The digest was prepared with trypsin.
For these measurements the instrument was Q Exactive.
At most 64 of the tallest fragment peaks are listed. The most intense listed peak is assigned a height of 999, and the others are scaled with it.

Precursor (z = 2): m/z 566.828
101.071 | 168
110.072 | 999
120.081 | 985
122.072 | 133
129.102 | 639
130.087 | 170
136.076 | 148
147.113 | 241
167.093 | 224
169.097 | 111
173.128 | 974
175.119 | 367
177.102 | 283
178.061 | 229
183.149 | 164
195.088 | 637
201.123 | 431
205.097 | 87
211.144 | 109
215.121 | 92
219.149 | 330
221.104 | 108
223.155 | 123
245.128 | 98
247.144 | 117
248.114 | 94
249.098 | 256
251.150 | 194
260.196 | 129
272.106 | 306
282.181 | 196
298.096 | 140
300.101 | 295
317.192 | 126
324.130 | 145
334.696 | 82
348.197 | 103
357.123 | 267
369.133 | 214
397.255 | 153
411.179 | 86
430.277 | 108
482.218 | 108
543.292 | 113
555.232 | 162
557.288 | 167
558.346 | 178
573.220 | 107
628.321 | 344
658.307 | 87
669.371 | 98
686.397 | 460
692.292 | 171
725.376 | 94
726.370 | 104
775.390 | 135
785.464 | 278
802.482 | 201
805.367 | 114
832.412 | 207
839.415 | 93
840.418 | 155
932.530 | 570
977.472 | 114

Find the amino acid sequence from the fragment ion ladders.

From precursor m/z 566.828 and charge 2+, the neutral mass comes to 1131.641 Da.

Beginning at water plus a proton (19.018), read the y ions from the C-terminus:
y1 175.119: +156.101 = R
y3 317.192: +142.073 = a mass that would fit A + A
y4 430.277: +113.085 = L/I
y6 686.397: +256.120 = a mass that would fit Q + Q
y7 785.464: +99.067 = V
y8 932.530: +147.066 = F
Whole peptide (MH+) minus the last y ion: 200.12 = a gap consistent with L/I + S, or T + V

b ions read from the N-terminal end; the starting point is a proton (1.007):
b2 201.123: +200.116 = a gap consistent with L/I + S, or T + V
b3 348.197: +147.074 = F

Combined: (200.116 Da)FV(256.120 Da)L(142.073 Da)R. These steps give only the mass of each gap. L = Leu or Ile.

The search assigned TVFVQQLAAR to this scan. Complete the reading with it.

200.116 = TV (calculated 200.116)
256.120 = QQ (calculated 256.117)
142.073 = AA (calculated 142.074)
Peptide mass: 1131.640 Da (calculated).

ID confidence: 99%
Ions assigned:
- imm. Q, 101.071
- imm. F, 120.081
- a2, 173.128
- y1, 175.119
- b2, 201.123
- y3, 317.192
- b3, 348.197
- y4, 430.277
- y6-NH3, 669.371
- y6, 686.397
- y7, 785.464
- y8, 932.530